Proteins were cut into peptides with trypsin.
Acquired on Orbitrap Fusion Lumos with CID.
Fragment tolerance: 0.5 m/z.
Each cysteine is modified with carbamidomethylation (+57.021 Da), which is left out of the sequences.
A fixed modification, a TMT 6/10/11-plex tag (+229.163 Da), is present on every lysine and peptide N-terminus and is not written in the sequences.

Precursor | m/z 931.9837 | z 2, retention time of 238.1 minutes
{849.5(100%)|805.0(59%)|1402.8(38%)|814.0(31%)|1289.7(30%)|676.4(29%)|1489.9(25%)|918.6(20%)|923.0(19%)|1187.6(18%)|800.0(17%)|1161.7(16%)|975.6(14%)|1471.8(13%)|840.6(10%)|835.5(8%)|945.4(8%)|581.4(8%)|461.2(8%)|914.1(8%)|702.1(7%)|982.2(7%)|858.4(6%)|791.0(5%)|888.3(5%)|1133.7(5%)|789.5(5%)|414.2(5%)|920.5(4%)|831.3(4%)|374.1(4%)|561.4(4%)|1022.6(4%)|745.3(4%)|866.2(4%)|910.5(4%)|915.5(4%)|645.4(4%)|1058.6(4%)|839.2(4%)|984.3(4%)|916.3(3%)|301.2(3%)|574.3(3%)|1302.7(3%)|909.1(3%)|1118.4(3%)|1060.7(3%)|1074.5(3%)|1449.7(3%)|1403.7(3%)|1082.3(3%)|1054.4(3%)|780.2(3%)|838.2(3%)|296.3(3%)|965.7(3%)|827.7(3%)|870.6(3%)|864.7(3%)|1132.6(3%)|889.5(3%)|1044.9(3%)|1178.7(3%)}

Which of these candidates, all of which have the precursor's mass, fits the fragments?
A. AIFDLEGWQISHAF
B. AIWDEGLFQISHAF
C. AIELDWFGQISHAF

The answer is A, AIFDLEGWQISHAF.

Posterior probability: 99%
Annotated peaks:
mz,ion
849.5,b13++
805.0,b12-H2O++
1402.8,b10
814.0,b12++
1289.7,b9
676.4,b4
1489.9,b11
918.6,b6
923.0,precursor-H2O++
1187.6,y10
1161.7,b8
975.6,b7
1471.8,b11-H2O
840.6,b13-H2O++
945.4,y8
461.2,y4
1133.7,a8
789.5,b5
414.2,b2
374.1,y3
561.4,b3
301.2,b1
574.3,y5
1302.7,y11
1074.5,y9
1449.7,y12
1403.7,b10 iso1